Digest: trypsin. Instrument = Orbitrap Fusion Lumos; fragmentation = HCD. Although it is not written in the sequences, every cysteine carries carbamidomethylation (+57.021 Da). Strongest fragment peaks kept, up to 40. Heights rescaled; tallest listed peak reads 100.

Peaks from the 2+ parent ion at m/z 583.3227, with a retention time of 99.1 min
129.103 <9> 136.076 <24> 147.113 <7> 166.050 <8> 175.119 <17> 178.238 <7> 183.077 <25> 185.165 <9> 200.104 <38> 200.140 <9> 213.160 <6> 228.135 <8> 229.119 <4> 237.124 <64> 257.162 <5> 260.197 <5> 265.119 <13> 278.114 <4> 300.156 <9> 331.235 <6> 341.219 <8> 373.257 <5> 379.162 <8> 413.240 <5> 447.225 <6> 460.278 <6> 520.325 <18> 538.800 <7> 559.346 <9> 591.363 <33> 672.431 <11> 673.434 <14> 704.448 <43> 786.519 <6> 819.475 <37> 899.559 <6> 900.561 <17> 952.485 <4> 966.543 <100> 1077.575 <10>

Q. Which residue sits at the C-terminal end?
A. Arginine, written R.

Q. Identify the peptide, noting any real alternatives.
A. AQFDLAFVVR
Est. probability: 99%
Lower-ranked matches: none close

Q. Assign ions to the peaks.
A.
mz,ion
175.119,y1
183.077,b2-17
200.104,b2
229.119,internal DL
257.162,y2-17
300.156,internal DLA
373.257,y3
447.225,internal FDLA
520.325,y4
538.800,y9-18^2+
591.363,y5
704.448,y6
819.475,y7
966.543,y8
1077.575,y9-17

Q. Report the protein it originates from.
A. Procollagen-lysine,2-oxoglutarate 5-dioxygenase 1 (PLOD1, Q02809), residues 635 to 644.

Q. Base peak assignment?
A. The ion y8 accounts for m/z 966.543: the last 8 residues (FDLAFVVR), charge 1+.

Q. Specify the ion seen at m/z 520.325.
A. The peak at m/z 520.325 is y4: the last 4 residues (FVVR), charge 1+.

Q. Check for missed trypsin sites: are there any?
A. No.